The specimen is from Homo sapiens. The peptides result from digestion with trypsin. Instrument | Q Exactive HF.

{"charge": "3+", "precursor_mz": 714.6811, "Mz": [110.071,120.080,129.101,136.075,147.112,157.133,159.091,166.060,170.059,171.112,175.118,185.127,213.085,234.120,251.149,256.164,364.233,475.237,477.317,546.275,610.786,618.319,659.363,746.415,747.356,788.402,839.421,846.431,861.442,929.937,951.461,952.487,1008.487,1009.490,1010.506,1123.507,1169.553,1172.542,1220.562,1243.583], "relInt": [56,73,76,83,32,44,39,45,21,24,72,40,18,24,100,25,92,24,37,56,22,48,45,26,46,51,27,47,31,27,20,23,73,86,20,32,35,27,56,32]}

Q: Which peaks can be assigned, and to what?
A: [(175.118, "y1"), (475.237, "y3"), (546.275, "y4"), (659.363, "y5"), (788.402, "y6"), (951.461, "y7"), (1008.487, "y8"), (1123.507, "y9"), (1220.562, "y10"), (610.786, "y10²⁺"), (251.149, "b2"), (364.233, "b3"), (477.317, "b4"), (157.133, "int(IA-CO)"), (185.127, "int(IA)"), (213.085, "int(PD)"), (110.071, "imm. H"), (136.075, "imm. Y"), (1009.490, "y8 M+1")]

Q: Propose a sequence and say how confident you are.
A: IHLLPSM[Oxidation]NPDGYEIAYHR
Assignment confidence: probable

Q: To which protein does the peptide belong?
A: Probable carboxypeptidase X1 (CPXM1, Q96SM3), residues 397 to 414.

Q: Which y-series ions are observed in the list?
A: y1, y3, y4, y5, y6, y7, y8, y9 and y10.

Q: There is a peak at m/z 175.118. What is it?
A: Peak at m/z 175.118, assigned y1: the last residue (R), charge 1+.